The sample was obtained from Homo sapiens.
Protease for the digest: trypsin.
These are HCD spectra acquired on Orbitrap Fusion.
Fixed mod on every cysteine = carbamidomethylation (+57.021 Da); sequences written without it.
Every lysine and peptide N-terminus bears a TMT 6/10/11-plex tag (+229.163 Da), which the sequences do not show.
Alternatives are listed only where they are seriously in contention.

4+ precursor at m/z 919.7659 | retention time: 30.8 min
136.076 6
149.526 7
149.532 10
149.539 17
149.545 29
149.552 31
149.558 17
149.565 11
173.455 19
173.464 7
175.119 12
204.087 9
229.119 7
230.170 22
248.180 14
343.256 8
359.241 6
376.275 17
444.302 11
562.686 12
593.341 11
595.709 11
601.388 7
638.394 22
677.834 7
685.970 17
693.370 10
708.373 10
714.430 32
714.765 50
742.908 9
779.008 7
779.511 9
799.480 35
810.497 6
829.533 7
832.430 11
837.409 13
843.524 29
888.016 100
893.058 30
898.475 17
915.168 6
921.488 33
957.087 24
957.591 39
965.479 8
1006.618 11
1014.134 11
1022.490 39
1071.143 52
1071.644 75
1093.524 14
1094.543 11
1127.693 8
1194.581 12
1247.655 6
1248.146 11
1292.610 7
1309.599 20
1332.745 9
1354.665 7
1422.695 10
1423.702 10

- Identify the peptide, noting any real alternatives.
  KKVVLDGEEVQIDILDTAGQEDYAAIR
Chance of being right: 99%

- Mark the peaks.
  136.076 → immonium Y
175.119 → y1
230.170 → intact tag
359.241 → y3
562.686 → b9(3+)
593.341 → y5
595.709 → b10(3+)
638.394 → b11(3+)
685.970 → b6(2+)
708.373 → y6
714.430 → b13(3+)
714.765 → b13(3+) isotope
779.008 → b8(2+)
779.511 → b8(2+) isotope
837.409 → y7
843.524 → b9(2+)
893.058 → b10(2+)
957.087 → b11(2+)
957.591 → b11(2+) isotope
965.479 → y8
1022.490 → y9
1071.143 → b13(2+)
1071.644 → b13(2+) isotope
1093.524 → y10
1127.693 → b14(2+)
1194.581 → y11
1309.599 → y12
1422.695 → y13
1423.702 → y13 isotope